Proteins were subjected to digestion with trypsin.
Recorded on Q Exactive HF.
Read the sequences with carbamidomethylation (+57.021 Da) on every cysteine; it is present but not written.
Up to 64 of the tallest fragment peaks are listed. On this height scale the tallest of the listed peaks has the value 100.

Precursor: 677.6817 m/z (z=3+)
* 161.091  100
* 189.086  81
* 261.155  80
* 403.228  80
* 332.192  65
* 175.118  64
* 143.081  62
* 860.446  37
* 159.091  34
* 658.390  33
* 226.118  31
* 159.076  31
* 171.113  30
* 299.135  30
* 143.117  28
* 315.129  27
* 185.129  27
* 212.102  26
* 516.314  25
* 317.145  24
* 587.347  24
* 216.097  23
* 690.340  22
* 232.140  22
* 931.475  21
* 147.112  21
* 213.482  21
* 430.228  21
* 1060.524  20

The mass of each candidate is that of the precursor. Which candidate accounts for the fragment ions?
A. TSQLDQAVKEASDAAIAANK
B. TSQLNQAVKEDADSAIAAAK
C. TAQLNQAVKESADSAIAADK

A

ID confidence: near certain, 99%
Ions assigned:
143.081 AA internal
143.117 AV-CO internal
147.112 y1
159.076 AS internal
161.091 a2
171.113 AV internal
185.129 AI internal
189.086 b2
216.097 SQ internal
261.155 y2
299.135 b3-H2O
315.129 DQA internal
317.145 b3
332.192 y3
403.228 y4
430.228 b4
516.314 y5
587.347 y6
658.390 y7
860.446 y9
931.475 y10
1060.524 y11